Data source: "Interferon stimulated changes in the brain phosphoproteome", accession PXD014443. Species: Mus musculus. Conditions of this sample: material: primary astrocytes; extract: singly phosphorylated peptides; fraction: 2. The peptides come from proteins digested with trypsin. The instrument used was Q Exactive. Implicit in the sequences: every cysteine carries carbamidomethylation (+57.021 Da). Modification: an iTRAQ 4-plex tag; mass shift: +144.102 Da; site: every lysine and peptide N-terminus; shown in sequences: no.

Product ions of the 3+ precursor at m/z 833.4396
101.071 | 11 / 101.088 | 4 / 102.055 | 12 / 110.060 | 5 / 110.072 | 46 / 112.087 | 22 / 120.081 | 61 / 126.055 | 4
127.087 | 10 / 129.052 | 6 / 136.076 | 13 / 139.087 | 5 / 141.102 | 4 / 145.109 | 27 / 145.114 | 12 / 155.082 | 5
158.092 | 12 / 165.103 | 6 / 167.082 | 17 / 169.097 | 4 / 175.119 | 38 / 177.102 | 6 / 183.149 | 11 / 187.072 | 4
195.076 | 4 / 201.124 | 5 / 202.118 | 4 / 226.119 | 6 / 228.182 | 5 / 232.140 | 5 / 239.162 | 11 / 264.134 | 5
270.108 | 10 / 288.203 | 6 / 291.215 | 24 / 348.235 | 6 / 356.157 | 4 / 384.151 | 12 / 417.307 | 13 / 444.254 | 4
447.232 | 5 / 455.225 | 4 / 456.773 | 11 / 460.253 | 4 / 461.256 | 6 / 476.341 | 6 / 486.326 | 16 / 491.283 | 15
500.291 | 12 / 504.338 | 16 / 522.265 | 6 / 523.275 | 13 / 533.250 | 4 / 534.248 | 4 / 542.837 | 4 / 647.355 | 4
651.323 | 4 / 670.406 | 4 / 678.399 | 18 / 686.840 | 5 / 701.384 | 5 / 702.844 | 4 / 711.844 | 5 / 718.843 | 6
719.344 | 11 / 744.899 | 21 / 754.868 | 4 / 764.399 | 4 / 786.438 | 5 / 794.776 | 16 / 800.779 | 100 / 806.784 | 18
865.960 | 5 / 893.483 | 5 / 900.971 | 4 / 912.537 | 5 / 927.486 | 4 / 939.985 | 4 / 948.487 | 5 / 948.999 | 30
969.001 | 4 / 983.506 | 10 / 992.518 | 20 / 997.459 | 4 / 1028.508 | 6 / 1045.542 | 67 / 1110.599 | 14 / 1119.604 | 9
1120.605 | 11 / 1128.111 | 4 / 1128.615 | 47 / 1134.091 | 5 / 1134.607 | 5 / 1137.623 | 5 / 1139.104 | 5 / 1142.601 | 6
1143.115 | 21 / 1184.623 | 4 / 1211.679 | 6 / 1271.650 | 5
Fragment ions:
  102.055 immonium E
  112.087 immonium R-NH3
  120.081 immonium F
  145.109 intact tag
  158.092 y(1)-NH3
  175.119 y(1)
  201.124 SL internal
  417.307 b(1)
  444.254 SLSR internal
  447.232 y(4)
  456.773 b(6)-H3PO4++
  476.341 a(2)
  486.326 b(2)-H2O
  500.291 b(7)-H3PO4++
  504.338 b(2)
  523.275 y(10)++
  651.323 y(6)
  670.406 b(4)-H3PO4
  678.399 b(10)-H3PO4++
  701.384 y(13)++
  744.899 y(14)++
  764.399 y(7)
  800.779 p-H3PO4+++
  865.960 y(16)++
  912.537 b(6)-H3PO4
  948.487 y(9)
  948.999 y(18)-H3PO4++
  1028.508 y(10)-NH3
  1045.542 y(10)
  1184.623 y(11)-NH3
  1271.650 y(12)-NH3
ID: KSPS(ph)LESLSRPPSLGFGNTR [95%]
PTMs: phosphorylation on S4
Error: +1.4 ppm
Backbone bonds with an ion: 11 of 19
Residues the ladder does not order: P3-S4, L5-E6, L8-R10, P12-S13, G15-F16, G17-T19